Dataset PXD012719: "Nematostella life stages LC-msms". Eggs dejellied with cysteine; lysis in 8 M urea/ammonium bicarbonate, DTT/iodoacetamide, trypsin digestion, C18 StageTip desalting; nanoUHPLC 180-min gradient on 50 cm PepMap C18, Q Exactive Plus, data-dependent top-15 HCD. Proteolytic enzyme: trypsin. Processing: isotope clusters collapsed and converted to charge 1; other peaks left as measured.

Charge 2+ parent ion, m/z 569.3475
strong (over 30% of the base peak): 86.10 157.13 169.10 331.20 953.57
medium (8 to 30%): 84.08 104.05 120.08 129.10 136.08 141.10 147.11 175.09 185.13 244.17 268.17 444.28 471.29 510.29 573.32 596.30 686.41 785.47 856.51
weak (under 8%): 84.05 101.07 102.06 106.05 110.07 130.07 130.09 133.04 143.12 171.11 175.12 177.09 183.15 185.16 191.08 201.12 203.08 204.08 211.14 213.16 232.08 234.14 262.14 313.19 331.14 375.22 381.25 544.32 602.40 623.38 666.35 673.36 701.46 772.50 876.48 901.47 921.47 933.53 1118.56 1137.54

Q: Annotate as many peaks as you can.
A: 147.11 y1 +K, 234.14 y2 +S, 331.20 y3 +P, 444.28 y4 +I, 573.32 y5 +E, 686.41 y6 +L, 785.47 y7 +V, 856.51 y8 +A, 953.57 y9 +P, 185.13 b2 +AI, 129.10 y1-H2O, 130.09 y1-NH3, 313.19 y3-H2O, 157.13 a2, 141.10 int(PA-CO), 143.12 int(AV-CO), 169.10 int(PA), 171.11 int(AV), 183.15 int(IP-CO), 185.16 int(VL-CO), 211.14 int(IP), 213.16 int(VL), 268.17 int(PAV), 381.25 int(IPAV), 510.29 int(PAVLE), 623.38 int(PAVLEI), 84.05 imm. E-H2O, 84.08 imm. K-NH3, 86.10 imm. L/I, 102.06 imm. E

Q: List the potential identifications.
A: AIPAVLEIPSK
Est. probability: 99%

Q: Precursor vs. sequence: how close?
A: The theoretical value, m/z 569.3475, yields a relative error of -0.1 ppm.

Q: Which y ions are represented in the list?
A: y1, y2, y3, y4, y5, y6, y7, y8 and y9.

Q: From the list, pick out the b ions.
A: b2.